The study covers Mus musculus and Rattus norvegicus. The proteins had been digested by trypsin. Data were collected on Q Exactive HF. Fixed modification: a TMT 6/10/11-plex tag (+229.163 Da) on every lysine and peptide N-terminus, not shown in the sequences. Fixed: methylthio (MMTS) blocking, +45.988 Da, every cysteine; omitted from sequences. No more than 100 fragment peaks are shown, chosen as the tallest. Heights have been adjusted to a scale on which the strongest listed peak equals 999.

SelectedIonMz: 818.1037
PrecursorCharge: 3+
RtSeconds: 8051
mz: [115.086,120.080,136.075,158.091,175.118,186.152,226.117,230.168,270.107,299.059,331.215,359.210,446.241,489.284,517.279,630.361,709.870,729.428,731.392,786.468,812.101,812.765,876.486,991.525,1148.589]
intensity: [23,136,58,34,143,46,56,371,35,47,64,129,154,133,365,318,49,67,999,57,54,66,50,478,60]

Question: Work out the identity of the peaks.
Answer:
mz,ion
120.080,imm F
158.091,y1-NH3+
175.118,y1+
226.117,internal PQ
230.168,whole tag
359.210,b1+
446.241,b2+
489.284,a3+
517.279,b3+
630.361,b4+
729.428,b5+
731.392,y11++
812.101,p-H2O+++
991.525,b7+

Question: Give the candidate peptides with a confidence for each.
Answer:
1. ESALVFDPQSSSISNKER - 99%

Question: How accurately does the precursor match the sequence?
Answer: m/z calculated: 818.1076. Resulting error: -4.8 ppm.

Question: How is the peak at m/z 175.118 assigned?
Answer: Identity of m/z 175.118: y1+ - the last residue (R), charge 1+.